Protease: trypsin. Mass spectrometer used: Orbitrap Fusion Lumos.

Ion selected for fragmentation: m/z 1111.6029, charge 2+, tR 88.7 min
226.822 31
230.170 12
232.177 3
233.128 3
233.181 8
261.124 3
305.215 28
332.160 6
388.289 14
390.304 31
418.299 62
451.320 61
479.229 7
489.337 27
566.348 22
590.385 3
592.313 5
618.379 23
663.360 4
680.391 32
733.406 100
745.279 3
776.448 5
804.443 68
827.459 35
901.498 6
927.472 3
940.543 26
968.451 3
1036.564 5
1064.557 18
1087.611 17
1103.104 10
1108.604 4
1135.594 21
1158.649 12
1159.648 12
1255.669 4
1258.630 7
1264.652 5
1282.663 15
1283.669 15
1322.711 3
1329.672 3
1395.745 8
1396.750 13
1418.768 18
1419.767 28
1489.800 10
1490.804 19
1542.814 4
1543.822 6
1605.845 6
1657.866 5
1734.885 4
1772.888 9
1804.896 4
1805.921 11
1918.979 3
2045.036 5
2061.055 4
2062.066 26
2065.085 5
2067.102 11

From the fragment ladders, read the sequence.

At charge 2+, a precursor m/z of 1111.6029 gives a neutral mass of 2221.191 Da.

We read the y series from the C-terminus, starting from water plus a proton (19.018):
y1 451.320: +432.302 = K(+304.21)
y2 566.348: +115.028 = D
y3 680.391: +114.043 = N
y4 827.459: +147.068 = F
y5 940.543: +113.084 = L/I
y6 1087.611: +147.068 = F
y7 1158.649: +71.038 = A
y9 1418.768: +260.119 = possibly L/I + M(+15.99), or P + Y (order not shown)
y10 1489.800: +71.032 = A
y? 1804.896: +315.096 = an unassigned stretch
From the last y ion to the whole peptide (MH+): 417.30 = L/I with the terminal +304.21

Stepping through the b ions from the N-terminus, beginning from a proton (1.007):
b1 418.299: +417.292 = L/I with the terminal +304.21
b2 489.337: +71.038 = A
b3 618.379: +129.042 = E
b4 733.406: +115.027 = D
b5 804.443: +71.037 = A
b6 901.498: +97.055 = P
b7 1064.557: +163.059 = Y
b8 1135.594: +71.037 = A
b9 1282.663: +147.069 = F
b10 1395.745: +113.082 = L/I
b11 1542.814: +147.069 = F
Interval from the last b ion to the full peptide (MH+ less H2O): 661.37 = an unassigned stretch

The matching peptide is (tmtpro)-IAEDAPYAFLFNDK(tmtpro); 2221.192 Da is its calculated mass. The mass differences alone cannot distinguish L from I.

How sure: high
Ions assigned:
- 733.406: b4
- 804.443: b5
- 418.299: b1
- 451.320: y1
- 827.459: y4
- 680.391: y3
- 390.304: a1
- 305.215: tag ion
- 1419.767: y9 M+1
- 489.337: b2
- 940.543: y5
- 618.379: b3
- 566.348: y2
- 1135.594: b8
- 1418.768: y9
- 1064.557: b7
- 1087.611: y6
- 1283.669: b9 M+1
- 1282.663: b9
- 1396.750: b10 M+1
- 1159.648: y7 M+1
- 1158.649: y7
- 1489.800: y10
- 1395.745: b10
- 479.229: PYAF internal
- 332.160: APY internal
- 1543.822: b11 M+1
- 901.498: b6
- 1036.564: a7
- 592.313: PYAFL internal
- 776.448: a5
- 1264.652: b9-H2O
- 663.360: y3-NH3
- 1542.814: b11
- 1804.896: y13
- 590.385: a3
- 233.128: PY-CO internal
- 261.124: PY internal